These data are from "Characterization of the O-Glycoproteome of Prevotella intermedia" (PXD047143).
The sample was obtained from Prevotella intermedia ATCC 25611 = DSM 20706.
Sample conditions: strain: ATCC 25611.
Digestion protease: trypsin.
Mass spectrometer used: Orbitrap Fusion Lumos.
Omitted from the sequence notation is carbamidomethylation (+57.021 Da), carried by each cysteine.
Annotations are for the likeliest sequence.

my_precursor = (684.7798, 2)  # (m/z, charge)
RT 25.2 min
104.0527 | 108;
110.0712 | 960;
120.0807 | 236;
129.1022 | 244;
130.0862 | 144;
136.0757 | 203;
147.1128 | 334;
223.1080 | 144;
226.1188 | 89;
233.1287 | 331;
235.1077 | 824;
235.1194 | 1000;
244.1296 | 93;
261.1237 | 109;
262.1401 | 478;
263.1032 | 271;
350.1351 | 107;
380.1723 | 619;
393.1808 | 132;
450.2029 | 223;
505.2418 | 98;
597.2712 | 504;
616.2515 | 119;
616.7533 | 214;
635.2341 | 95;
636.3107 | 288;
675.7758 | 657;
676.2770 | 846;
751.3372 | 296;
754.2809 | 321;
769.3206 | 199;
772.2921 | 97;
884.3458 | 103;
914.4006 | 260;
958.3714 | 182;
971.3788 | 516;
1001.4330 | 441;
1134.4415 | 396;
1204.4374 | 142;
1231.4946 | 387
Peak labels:
y1 147.1128
y2 262.1401
y3 393.1808
y4 450.2029
y5 597.2712
y7 769.3206
y8 884.3458
y9 971.3788
y10 1134.4415
y11 1231.4946
y11^2+ 616.2515
b2 235.1194
b7 772.2921
y1-H2O 129.1022
y1-NH3 130.0862
y2-H2O 244.1296
b3-H2O 380.1723
b7-H2O 754.2809
b9-H2O 958.3714
b11-H2O 1204.4374
prec-H2O^2+ 675.7758
internal PY-CO 233.1287
internal DF-CO 235.1077
internal PY 261.1237
internal DF 263.1032
internal PYSDGD 635.2341
immonium M 104.0527
immonium H 110.0712
immonium F 120.0807
immonium Y 136.0757
prec-H2O^2+ 13C 676.2770
Peptide: HPYSDGDFGMDK 0.99
Mods: none
Formula: C59H81N15O21S
Precursor error: -0.1 ppm
Explained intensity: 85%
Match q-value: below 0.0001
Precursor neutral mass: 1367.545 Da